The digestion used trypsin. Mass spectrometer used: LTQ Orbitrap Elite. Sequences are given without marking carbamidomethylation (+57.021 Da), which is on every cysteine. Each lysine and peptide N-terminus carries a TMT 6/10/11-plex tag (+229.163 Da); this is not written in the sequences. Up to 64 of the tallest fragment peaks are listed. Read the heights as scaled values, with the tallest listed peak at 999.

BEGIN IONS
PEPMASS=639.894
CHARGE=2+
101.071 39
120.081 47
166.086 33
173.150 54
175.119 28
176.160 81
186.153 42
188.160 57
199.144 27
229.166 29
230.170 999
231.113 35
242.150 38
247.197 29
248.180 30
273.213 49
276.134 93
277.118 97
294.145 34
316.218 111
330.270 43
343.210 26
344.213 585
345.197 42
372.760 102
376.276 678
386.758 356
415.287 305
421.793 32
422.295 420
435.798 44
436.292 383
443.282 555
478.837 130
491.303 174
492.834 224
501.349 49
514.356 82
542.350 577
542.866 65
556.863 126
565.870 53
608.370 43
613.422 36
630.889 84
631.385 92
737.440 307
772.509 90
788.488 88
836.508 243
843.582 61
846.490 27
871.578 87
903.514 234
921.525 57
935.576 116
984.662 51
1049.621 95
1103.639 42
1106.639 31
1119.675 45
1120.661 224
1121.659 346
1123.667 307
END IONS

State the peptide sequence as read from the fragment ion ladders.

For precursor m/z 639.894 and charge 2+: neutral mass 1277.773 Da.

y series | from C-terminus | start H2O + H+ (19.018):
y1 376.276: +357.258 = K(+229.16)
y2 491.303: +115.027 = D
y4 737.440: +246.137 = a gap that fits F + V (order open)
y5 836.508: +99.068 = V
y6 935.576: +99.068 = V
Intact peptide (MH+) less the final y ion: 343.20 = N with the terminal +229.16

b series | from N-terminus | start H+ (1.007):
b1 344.213: +343.206 = N with the terminal +229.16
b2 443.282: +99.069 = V
b3 542.350: +99.068 = V
b5 788.488: +246.138 = a gap that fits F + V (order open)
b6 903.514: +115.026 = D
Last b ion to whole peptide (MH+, less water): 357.26 = K(+229.16)

These singly charged ions give only part of the sequence: NVV{246.138}DK.

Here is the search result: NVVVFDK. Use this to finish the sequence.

246.138: VF, 246.137 by calculation
Total: 1277.775 Da calculated, 1277.773 Da from the precursor.

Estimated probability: 0.95
Fragment ions:
230.17 cleaved tag
376.28 y1+
344.21 b1+
542.35 b3+
443.28 b2+
737.44 y4+
415.29 a2+
836.51 y5+
903.51 b6+
491.30 y2+
935.58 y6+
316.22 a1+
631.39 p-NH3++
788.49 b5+
630.89 p-H2O++
514.36 a3+
120.08 Imm-F
199.14 int. VV